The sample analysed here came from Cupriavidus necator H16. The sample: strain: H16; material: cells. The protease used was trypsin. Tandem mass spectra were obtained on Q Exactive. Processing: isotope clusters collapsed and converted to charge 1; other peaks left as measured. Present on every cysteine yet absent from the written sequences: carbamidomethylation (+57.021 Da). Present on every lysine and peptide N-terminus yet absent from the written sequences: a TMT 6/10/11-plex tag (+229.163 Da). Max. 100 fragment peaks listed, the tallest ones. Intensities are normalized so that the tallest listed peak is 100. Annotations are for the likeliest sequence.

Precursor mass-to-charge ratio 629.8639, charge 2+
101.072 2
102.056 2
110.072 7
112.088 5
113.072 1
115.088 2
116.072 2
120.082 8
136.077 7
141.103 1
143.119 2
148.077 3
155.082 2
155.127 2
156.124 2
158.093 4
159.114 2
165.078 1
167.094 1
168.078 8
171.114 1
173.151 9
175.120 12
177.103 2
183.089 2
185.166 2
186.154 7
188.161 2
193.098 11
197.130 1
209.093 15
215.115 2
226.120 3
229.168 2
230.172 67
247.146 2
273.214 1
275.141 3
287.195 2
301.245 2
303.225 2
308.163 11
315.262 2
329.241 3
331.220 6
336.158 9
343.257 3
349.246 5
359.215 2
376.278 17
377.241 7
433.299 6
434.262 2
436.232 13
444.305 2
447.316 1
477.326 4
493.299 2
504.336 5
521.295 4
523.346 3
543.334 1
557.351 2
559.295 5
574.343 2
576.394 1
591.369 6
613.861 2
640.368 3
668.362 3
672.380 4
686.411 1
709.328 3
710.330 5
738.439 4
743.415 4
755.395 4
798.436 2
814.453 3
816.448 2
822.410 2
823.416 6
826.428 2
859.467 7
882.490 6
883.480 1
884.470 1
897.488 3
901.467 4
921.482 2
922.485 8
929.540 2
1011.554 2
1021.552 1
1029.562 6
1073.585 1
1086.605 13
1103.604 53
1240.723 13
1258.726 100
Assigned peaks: 120.08 immonium F | 230.17 tag ion | 349.25 a1 | 376.28 y1 | 377.24 b1 | 433.30 y2 | 434.26 b2 | 493.30 a3 | 504.34 y3 | 521.30 b3 | 574.34 y4-NH3 | 591.37 y4 | 640.37 a4 | 668.36 b4 | 738.44 y5 | 755.40 b5 | 798.44 a6 | 826.43 b6 | 882.49 y7 | 1258.73 precursor
Proposed peptides: {"FGSFSAGK": 0.90}
Mods: only the fixed ones | Chemical formula: C53[13C]8H93N11[15N]2O15 | Monoisotopic mass: 1257.7123 Da | Intensity explained: 42% | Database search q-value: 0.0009 | Protein match: DNA-binding protein HU family (hupB3, Q0K1U9) | Precursor neutral mass: 1257.713 Da